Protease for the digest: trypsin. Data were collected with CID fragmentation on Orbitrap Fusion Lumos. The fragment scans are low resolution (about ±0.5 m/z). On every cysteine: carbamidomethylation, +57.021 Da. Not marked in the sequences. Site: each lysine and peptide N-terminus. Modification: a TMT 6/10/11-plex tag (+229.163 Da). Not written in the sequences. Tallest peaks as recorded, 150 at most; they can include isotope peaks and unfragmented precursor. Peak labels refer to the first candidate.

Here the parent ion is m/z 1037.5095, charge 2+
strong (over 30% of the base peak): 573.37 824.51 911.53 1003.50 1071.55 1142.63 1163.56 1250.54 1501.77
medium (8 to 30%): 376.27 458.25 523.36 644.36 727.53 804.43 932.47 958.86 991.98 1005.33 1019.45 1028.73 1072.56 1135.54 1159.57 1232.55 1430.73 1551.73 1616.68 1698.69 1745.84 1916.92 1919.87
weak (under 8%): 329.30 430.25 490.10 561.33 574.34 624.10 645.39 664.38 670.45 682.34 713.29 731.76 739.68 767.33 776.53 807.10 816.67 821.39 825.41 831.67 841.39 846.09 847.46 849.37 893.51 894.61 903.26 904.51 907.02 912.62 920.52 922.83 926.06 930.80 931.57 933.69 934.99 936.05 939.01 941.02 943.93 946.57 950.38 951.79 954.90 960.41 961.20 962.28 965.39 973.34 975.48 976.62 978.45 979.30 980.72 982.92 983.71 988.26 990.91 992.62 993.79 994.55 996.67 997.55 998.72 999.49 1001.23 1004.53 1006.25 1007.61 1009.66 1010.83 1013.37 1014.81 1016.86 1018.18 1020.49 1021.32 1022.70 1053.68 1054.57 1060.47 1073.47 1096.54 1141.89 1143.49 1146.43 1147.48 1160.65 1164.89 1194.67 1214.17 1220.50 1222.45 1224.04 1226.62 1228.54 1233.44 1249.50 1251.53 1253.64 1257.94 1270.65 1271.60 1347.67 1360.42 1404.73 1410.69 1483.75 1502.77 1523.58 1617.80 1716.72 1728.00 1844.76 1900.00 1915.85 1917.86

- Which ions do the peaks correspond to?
    376.27 y1
  523.36 y2
  670.45 y3
  727.53 y4
  824.51 y5
  911.53 y6
  1071.55 y7
  1142.63 y8
  1270.65 y9
  1430.73 y10
  1501.77 y11
  1616.68 y12
  1745.84 y13
  329.30 b1
  458.25 b2
  573.37 b3
  644.36 b4
  804.43 b5
  932.47 b6
  1003.50 b7
  1163.56 b8
  1250.54 b9
  1347.67 b10
  1404.73 b11
  1551.73 b12
  1698.69 b13
  893.51 y6-H2O
  1054.57 y7-NH3
  1253.64 y9-NH3
  1483.75 y11-H2O
  1232.55 b9-H2O
  430.25 a2
  904.51 a6
  975.48 a7
  1135.54 a8
  1028.73 precursor-H2O++
  574.34 b3 iso1
  645.39 b4 iso1
  825.41 y5 iso1
  912.62 y6 iso1
  1004.53 b7 iso1
  1072.56 y7 iso1
  1143.49 y8 iso1
  1251.53 b9 iso1
  1271.60 y9 iso1
  1502.77 y11 iso1
  1617.80 y12 iso1

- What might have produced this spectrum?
  VEDACQACSPGFFK (prob. 0.99)

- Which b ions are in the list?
  b1, b2, b3, b4, b5, b6, b7, b8, b9, b10, b11, b12 and b13.

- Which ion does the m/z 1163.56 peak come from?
  That's b8 at m/z 1163.56, in other words the first 8 residues (VEDACQAC), charge 1+.